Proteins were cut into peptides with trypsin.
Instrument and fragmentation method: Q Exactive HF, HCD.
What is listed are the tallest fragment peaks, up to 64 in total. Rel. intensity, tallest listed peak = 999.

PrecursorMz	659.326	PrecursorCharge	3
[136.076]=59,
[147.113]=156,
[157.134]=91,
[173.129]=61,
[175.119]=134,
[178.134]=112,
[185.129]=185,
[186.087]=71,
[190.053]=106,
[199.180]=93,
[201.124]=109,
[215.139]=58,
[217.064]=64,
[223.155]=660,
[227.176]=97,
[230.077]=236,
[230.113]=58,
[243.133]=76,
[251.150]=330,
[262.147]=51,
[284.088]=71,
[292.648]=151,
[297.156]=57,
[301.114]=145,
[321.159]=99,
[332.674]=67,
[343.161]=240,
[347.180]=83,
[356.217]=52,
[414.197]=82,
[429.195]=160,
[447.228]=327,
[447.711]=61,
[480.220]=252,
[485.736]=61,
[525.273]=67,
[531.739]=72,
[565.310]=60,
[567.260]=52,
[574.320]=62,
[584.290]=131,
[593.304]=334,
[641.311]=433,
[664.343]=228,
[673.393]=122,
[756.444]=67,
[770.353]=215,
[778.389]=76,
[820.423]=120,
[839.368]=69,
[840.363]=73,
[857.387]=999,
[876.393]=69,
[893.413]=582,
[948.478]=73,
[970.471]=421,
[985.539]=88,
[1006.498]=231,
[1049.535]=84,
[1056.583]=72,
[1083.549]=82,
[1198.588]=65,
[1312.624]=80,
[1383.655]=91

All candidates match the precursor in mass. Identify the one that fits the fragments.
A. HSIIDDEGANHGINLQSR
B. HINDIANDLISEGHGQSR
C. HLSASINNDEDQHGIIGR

B

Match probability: 0.99
Explained peaks: 175.119 y1, 262.147 y2, 447.228 y4, 584.290 y5, 292.648 y5++, 641.311 y6, 321.159 y6++, 770.353 y7, 857.387 y8, 429.195 y8++, 970.471 y9, 485.736 y9++, 1083.549 y10, 1198.588 y11, 1312.624 y12, 1383.655 y13, 251.150 b2, 480.220 b4, 593.304 b5, 297.156 b5++, 664.343 b6, 332.674 b6++, 778.389 b7, 893.413 b8, 1006.498 b9, 567.260 y5-NH3, 839.368 y8-H2O, 840.363 y8-NH3, 347.180 b3-H2O, 876.393 b8-NH3, 223.155 a2, 565.310 a5, 157.134 internal-IA-CO, 173.129 internal-IS-CO, 185.129 internal-IA, 186.087 internal-AN, 199.180 internal-LI-CO, 201.124 internal-IS, 227.176 internal-LI, 230.077 internal-ND, 301.114 internal-AND, 343.161 internal-IND, 414.197 internal-NDIA
Probable second peptide in the scan: VGLTQM(+15.99)VEQAVK (2+, m/z 659.86): 147.113 y1, 574.320 y5, 820.423 y7, 948.478 y8, 1049.535 y9